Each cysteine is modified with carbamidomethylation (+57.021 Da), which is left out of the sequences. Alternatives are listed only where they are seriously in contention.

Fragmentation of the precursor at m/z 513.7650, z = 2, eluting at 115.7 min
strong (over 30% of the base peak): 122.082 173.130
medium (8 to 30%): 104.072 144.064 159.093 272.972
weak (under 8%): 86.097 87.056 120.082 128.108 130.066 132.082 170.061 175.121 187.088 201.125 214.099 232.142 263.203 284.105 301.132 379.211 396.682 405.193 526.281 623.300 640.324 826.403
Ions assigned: 175.121 is y1 | 232.142 is y2 | 379.211 is y3 | 526.281 is y4 | 640.324 is y5 | 826.403 is y6 | 201.125 is b2 | 623.300 is y5-NH3 | 405.193 is y6-NH3++ | 173.130 is a2 | 86.097 is L/I immonium | 87.056 is N immonium | 120.082 is F immonium | 159.093 is W immonium
Sequence: SLWNFFGR (confident)
Calculated mass: 1025.5083 Da; Precursor error: +7.0 ppm; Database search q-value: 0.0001; Order not fixed by the main ion series: S1-L2

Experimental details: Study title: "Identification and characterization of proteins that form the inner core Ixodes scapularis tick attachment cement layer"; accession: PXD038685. The study covers Ixodes scapularis and Oryctolagus cuniculus. Sample details: extract: urea protein extract, trypsin digest. Proteolysis was carried out with trypsin. The mass spectrometer was Q Exactive HF.